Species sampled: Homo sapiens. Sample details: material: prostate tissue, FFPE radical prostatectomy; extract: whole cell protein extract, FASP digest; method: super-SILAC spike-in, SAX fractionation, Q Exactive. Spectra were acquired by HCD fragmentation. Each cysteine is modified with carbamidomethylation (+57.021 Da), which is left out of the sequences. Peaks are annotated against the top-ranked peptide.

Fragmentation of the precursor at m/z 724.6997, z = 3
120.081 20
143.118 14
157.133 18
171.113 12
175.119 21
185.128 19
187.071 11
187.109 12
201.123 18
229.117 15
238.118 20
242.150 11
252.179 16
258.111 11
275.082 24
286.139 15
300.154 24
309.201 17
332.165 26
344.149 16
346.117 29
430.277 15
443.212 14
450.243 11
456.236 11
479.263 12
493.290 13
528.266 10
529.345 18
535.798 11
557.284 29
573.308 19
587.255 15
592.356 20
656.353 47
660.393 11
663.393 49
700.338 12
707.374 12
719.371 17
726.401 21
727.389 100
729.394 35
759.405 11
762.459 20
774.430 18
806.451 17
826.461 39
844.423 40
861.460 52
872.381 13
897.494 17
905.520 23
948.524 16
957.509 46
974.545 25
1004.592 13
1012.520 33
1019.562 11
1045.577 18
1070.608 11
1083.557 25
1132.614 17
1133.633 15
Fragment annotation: {"y1": 175.119, "y4": 430.277, "y5": 529.345, "y6": 660.393, "y7": 774.430, "y8": 861.460, "y9": 974.545, "y10": 1045.577, "y11": 1132.614, "b2": 275.082, "b3": 346.117, "b6": 587.255, "b7": 700.338, "y9-NH3": 957.509, "y9-NH3 2+": 479.263, "internal-AVA": 242.150, "internal-LGD": 286.139}
Candidate: NCAVAALGDPASALSNMVAALR [0.99]
Mods: only the fixed ones; Elemental formula: C90H154N28O30S2; Calculated monoisotopic mass: 2171.0827 Da; Mass error: -2.5 ppm; Explained intensity: 27%; Source protein: Fatty acid synthase (FASN, P49327); Position in protein: 1316-1337; Protein's organism: Homo sapiens; Residues the ladder does not order: N1-C2, V4-A6, G8-A11, A19-L21